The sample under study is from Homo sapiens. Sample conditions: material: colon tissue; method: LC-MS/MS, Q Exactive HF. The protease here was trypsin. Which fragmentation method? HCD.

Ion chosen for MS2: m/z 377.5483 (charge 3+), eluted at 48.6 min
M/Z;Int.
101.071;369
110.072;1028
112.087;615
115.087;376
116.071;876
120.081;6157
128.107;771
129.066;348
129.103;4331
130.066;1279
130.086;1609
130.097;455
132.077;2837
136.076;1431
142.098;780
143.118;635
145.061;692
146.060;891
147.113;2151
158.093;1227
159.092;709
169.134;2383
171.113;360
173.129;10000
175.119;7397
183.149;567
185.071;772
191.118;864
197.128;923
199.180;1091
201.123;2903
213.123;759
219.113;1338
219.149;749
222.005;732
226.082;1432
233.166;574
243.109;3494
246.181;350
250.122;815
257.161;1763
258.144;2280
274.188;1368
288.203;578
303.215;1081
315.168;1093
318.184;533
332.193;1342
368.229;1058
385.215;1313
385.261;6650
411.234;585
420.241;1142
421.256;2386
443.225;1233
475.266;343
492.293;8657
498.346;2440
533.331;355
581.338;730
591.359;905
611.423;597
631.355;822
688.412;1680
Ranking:
1. SINQPVAFVR (prob. 0.99)
PTMs: none
Error: -1.2 ppm
Backbone bonds with an ion: 8 of 9
Taxon: Homo sapiens
Measured neutral mass: 1129.623 Da
Residues whose order the peaks leave open: S1-I2
Interpreted peaks: imm Q = 101.071 | imm R-NH3 = 112.087 | imm F = 120.081 | int. VA-CO = 143.118 | y1-NH3 = 158.093 | int. PV-CO = 169.134 | int. VA = 171.113 | a2 = 173.129 | y1 = 175.119 | int. AF-CO = 191.118 | int. PV = 197.128 | b2 = 201.123 | int. AF = 219.113 | int. NQ = 243.109 | y2-NH3 = 257.161 | y2 = 274.188 | b3 = 315.168 | int. VAF = 318.184 | y3 = 421.256 | b4 = 443.225 | y4-NH3 = 475.266 | y4 = 492.293 | y5 = 591.359 | y6 = 688.412